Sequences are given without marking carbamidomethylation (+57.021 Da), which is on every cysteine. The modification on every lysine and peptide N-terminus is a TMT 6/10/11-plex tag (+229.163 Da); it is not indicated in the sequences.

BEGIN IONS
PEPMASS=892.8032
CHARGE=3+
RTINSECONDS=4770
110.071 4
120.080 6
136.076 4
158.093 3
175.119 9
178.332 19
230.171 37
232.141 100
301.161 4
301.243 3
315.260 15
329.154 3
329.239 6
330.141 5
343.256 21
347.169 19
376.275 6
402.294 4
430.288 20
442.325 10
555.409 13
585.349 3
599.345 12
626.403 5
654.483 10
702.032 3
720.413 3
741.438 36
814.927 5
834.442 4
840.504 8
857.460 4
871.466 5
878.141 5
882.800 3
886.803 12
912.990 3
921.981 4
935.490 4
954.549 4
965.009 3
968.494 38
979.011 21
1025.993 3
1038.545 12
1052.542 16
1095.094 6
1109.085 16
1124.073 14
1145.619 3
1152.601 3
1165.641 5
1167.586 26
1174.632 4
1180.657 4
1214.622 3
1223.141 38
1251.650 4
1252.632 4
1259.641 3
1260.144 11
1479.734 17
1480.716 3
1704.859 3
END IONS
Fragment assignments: 175.119 is y1, 232.141 is y2, 347.169 is y3, 720.413 is y6, 834.442 is y7, 935.490 is y8, 1479.734 is y13, 968.494 is y17++, 1025.993 is y18++, 1124.073 is y20++, 1167.586 is y21++, 343.256 is b1, 430.288 is b2, 626.403 is b4, 741.438 is b5, 840.504 is b6, 954.549 is b7, 599.345 is b9++, 814.927 is b13++, 871.466 is b14++, 921.981 is b15++, 979.011 is b16++, 1052.542 is b17++, 1109.085 is b18++, 1165.641 is b19++, 1223.141 is b20++, 1251.650 is b21++, 158.093 is y1-NH3, 330.141 is y3-NH3, 1704.859 is y15-H2O, 1180.657 is b9-NH3, 912.990 is b15-H2O++, 1214.622 is b20-NH3++, 315.260 is a1, 402.294 is a2, 886.803 is precursor-H2O+++, 120.080 is immonium F, 230.171 is tag ion
Assignment: ISPVDVNSRPSSCLTNFLLN[+0.9840]GR
Est. probability: 99%
Mods: deamidation on N20
Formula: C112[13C]4H191N32[15N]O37S
Calculated mass: 2675.3904 Da
Bond coverage: 16 of 21
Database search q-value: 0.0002
Protein's organism: Homo sapiens
Measured neutral mass: 2675.388 Da

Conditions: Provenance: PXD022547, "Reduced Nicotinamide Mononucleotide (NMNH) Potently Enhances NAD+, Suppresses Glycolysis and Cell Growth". The analysed material came from Homo sapiens. Proteolysis was carried out with trypsin. MS/MS on Orbitrap Fusion Lumos, fragmentation by HCD.